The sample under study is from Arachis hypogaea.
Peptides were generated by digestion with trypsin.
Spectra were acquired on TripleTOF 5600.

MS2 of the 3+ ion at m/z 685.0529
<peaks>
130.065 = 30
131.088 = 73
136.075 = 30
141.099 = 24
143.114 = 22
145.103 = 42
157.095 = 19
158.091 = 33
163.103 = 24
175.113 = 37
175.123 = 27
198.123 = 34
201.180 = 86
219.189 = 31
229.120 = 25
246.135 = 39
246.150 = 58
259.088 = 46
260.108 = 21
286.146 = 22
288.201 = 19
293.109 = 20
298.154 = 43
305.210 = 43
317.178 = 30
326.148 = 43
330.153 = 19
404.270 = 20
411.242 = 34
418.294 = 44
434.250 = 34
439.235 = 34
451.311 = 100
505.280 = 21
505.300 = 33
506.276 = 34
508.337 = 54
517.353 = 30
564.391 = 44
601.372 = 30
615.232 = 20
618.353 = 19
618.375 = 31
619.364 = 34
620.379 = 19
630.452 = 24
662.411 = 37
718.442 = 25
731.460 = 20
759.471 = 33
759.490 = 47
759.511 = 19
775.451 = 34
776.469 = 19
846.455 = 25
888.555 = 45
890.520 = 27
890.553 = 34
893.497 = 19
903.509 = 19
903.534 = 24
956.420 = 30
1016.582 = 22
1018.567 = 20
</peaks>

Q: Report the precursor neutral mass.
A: The calculation (m/z − 1.00728) × 3 returns 2052.137 Da.

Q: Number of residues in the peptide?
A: Residue count: 13.

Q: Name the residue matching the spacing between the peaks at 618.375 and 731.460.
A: Taking the difference yields 113.085, in agreement with leucine or isoleucine (L/I), residue mass 113.084.

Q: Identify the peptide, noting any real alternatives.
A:
* [iTRAQ8plex]-EAIIDGLFDLPNK[iTRAQ8plex] (99%)

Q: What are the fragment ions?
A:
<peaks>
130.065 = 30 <unassigned>
131.088 = 73 <unassigned>
136.075 = 30 <unassigned>
141.099 = 24 <unassigned>
143.114 = 22 <unassigned>
145.103 = 42 <unassigned>
157.095 = 19 <unassigned>
158.091 = 33 <unassigned>
163.103 = 24 <unassigned>
175.113 = 37 <unassigned>
175.123 = 27 <unassigned>
198.123 = 34 <unassigned>
201.180 = 86 <unassigned>
219.189 = 31 <unassigned>
229.120 = 25 <unassigned>
246.135 = 39 <unassigned>
246.150 = 58 <unassigned>
259.088 = 46 <unassigned>
260.108 = 21 <unassigned>
286.146 = 22 <unassigned>
288.201 = 19 <unassigned>
293.109 = 20 <unassigned>
298.154 = 43 <unassigned>
305.210 = 43 <cleaved tag>
317.178 = 30 <unassigned>
326.148 = 43 <unassigned>
330.153 = 19 <unassigned>
404.270 = 20 <unassigned>
411.242 = 34 <unassigned>
418.294 = 44 <unassigned>
434.250 = 34 <b1>
439.235 = 34 <unassigned>
451.311 = 100 <y1>
505.280 = 21 <unassigned>
505.300 = 33 <b2>
506.276 = 34 <unassigned>
508.337 = 54 <unassigned>
517.353 = 30 <unassigned>
564.391 = 44 <unassigned>
601.372 = 30 <unassigned>
615.232 = 20 <unassigned>
618.353 = 19 <unassigned>
618.375 = 31 <b3>
619.364 = 34 <unassigned>
620.379 = 19 <unassigned>
630.452 = 24 <unassigned>
662.411 = 37 <y3>
718.442 = 25 <unassigned>
731.460 = 20 <b4>
759.471 = 33 <unassigned>
759.490 = 47 <unassigned>
759.511 = 19 <unassigned>
775.451 = 34 <unassigned>
776.469 = 19 <unassigned>
846.455 = 25 <unassigned>
888.555 = 45 <unassigned>
890.520 = 27 <y5>
890.553 = 34 <unassigned>
893.497 = 19 <unassigned>
903.509 = 19 <b6>
903.534 = 24 <unassigned>
956.420 = 30 <unassigned>
1016.582 = 22 <b7>
1018.567 = 20 <unassigned>
</peaks>

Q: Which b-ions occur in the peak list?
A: b1, b2, b3, b4, b6 and b7.